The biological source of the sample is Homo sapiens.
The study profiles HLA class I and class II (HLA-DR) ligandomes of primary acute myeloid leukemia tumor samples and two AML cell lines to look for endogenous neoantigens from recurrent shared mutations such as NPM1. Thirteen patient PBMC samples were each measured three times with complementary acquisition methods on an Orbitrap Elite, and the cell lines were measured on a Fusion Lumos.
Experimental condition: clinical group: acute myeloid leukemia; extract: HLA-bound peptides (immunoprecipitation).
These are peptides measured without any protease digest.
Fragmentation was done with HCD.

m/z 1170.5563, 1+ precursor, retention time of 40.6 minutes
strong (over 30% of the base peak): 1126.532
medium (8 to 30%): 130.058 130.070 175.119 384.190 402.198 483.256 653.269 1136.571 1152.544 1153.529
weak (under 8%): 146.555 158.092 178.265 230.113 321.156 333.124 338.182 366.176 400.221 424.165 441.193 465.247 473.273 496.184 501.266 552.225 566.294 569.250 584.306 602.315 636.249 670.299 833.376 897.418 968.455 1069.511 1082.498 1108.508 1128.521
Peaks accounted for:
- 175.119: y1
- 338.182: y2
- 441.193: y3
- 569.250: y4
- 670.299: y5
- 897.418: y8
- 968.455: y9
- 1069.511: y10
- 402.198: b5
- 501.266: b6
- 602.315: b7
- 833.376: b9
- 653.269: y5-NH3
- 384.190: b5-H2O
- 483.256: b6-H2O
- 584.306: b7-H2O
- 473.273: a6
- 1152.544: precursor-H2O
- 1153.529: precursor-NH3
- 230.113: internal TAG
- 333.124: internal TQC
- 400.221: internal AVTQ
- 496.184: internal TQCY
Peptide candidates:
1. TTAGAVTQCYR (very high, 99%)
Modifications: none; Calculated mass: 1169.5499 Da; Intensity explained: 44%; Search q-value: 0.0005; Protein match: Large ribosomal subunit protein eL20 (RPL18A, Q02543); Protein positions: 101-111; Organism: Homo sapiens; Observed mass: 1169.549 Da; Order not shown by the fragments: G4-A5